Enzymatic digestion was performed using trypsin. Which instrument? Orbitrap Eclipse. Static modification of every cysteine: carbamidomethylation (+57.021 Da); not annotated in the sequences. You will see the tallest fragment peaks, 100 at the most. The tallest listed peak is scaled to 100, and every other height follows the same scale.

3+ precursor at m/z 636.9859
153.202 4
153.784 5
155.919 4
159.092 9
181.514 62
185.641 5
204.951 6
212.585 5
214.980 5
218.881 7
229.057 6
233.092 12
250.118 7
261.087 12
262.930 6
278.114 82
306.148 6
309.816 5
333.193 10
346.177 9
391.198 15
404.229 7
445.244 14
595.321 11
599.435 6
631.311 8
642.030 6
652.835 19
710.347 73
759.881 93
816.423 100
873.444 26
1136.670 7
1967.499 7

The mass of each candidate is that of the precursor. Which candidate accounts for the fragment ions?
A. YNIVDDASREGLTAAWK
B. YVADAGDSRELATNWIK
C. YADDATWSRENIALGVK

Which one? A, YNIVDDASREGLTAAWK.

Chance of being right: 99%
Assignments: y15^2+ (816.423), y14^2+ (759.881), b2 (278.114), y13^2+ (710.347), y16^2+ (873.444), y12^2+ (652.835), b3 (391.198), b2-NH3 (261.087), y11^2+ (595.321), y2 (333.193), immonium W (159.092), precursor-NH3^3+ (631.311), y3 (404.229), a2 (250.118)